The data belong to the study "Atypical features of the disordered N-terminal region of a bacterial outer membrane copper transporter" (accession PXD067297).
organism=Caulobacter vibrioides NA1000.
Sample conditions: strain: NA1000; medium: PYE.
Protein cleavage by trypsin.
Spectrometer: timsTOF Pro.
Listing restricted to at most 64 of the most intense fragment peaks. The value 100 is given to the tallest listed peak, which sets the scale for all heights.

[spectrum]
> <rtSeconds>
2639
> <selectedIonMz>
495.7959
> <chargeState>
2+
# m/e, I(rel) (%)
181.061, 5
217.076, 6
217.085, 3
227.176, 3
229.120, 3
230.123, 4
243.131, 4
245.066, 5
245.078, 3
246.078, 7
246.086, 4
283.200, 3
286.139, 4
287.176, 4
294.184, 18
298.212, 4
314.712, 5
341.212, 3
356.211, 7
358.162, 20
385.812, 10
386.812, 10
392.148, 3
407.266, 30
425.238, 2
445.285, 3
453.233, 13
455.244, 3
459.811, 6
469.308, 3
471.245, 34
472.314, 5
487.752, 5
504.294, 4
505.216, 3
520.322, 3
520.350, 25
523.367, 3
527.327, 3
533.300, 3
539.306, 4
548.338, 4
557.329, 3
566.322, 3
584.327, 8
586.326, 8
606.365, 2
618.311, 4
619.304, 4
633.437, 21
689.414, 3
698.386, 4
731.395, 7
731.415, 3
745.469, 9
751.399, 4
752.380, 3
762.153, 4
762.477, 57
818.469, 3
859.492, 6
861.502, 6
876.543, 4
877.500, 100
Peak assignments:
mz,ion
294.184,y(2) +FK
407.266,y(3) +L
520.350,y(4) +I
633.437,y(5) +I
762.477,y(6) +E
877.500,y(7) +D
229.120,b(2) +ID
358.162,b(3) +E
471.245,b(4) +I
584.327,b(5) +I
859.492,y(7)-H2O
453.233,b(4)-H2O
566.322,b(5)-H2O
227.176,internal II
245.078,internal DE
First choice: IDEIILFK
Estimated confidence: almost certain, 99%
Modified residues: none
Formula: C48H79N9O13
Monoisotopic mass: 989.5797 Da
Precursor mass error: -2.5 ppm
Matched intensity: 61%
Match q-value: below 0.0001
Source protein: Chaperone protein ClpB (clpB, Q9A9T4)
Taxon: Caulobacter vibrioides
Measured neutral mass: 989.577 Da